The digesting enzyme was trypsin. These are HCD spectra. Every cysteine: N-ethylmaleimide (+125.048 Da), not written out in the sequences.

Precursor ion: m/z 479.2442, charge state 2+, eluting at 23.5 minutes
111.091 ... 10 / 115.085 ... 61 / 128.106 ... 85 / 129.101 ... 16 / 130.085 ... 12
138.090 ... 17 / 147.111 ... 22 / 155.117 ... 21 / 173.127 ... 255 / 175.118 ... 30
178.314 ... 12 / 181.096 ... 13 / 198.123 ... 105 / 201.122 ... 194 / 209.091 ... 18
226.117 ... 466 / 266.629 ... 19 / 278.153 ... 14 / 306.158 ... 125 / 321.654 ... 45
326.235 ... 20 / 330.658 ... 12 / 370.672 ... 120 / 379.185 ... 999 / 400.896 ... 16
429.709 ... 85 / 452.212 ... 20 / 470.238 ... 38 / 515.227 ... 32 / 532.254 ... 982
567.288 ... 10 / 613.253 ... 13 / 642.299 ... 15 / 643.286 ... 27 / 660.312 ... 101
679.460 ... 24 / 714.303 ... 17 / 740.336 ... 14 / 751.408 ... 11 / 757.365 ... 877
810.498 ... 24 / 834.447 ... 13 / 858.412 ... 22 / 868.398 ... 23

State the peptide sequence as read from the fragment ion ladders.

With m/z 479.2442 and charge 2+, the precursor has a neutral mass of 956.474 Da.

Beginning at water plus a proton (19.018), read the y ions from the C-terminus:
y1 175.118: +156.100 = R
y2 306.158: +131.040 = M
y4 532.254: +226.096 = a gap consistent with E + P
y5 660.312: +128.058 = Q
y6 757.365: +97.053 = P
y7 858.412: +101.047 = T
Spacing between the final y ion and MH+: 99.07 = V

Sequence with mass gaps: VTPQ<226.096>MR.

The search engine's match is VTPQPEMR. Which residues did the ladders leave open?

PE weighs 226.095, for the gap of 226.096.
The whole peptide comes to 956.475 Da, against 956.474 measured.

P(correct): 0.99
Peak identities: [(173.127, "a2"), (175.118, "y1"), (198.123, "PQ-CO internal"), (201.122, "b2"), (226.117, "PQ internal"), (266.629, "y4 2+"), (306.158, "y2"), (321.654, "y5-H2O 2+"), (330.658, "y5 2+"), (370.672, "y6-NH3 2+"), (379.185, "y6 2+"), (429.709, "y7 2+"), (452.212, "PQPE internal"), (470.238, "parent-H2O 2+"), (515.227, "y4-NH3"), (532.254, "y4"), (642.299, "y5-H2O"), (643.286, "y5-NH3"), (660.312, "y5"), (740.336, "y6-NH3"), (757.365, "y6"), (858.412, "y7")]